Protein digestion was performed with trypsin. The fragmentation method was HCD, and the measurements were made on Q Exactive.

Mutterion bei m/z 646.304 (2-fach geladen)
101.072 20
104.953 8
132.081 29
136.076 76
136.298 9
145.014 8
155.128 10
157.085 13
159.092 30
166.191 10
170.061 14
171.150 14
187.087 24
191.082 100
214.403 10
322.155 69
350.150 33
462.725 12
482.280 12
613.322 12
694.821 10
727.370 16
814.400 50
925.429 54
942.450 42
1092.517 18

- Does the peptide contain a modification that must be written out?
  Yes, the following: a heavy SILAC label on K10.

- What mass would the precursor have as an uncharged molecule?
  Taking the proton mass 1.00728 off the m/z and then multiplying by 2 gives 1290.593 Da.

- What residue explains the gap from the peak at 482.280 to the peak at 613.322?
  Taking the difference yields 131.042, in agreement with methionine (M), residue mass 131.040.

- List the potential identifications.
  YWQSNMNNVK[+8.0142] 0.99

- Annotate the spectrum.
  Imm-Q (101.072), Imm-Y (136.076), y1 (155.128), Imm-W (159.092), a2 (322.155), b2 (350.150), y8-H2O++ (462.725), y4 (482.280), y5 (613.322), y6 (727.370), y7 (814.400), y8-NH3 (925.429), y8 (942.450)

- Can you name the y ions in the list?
  y1, y4, y5, y6, y7 and y8.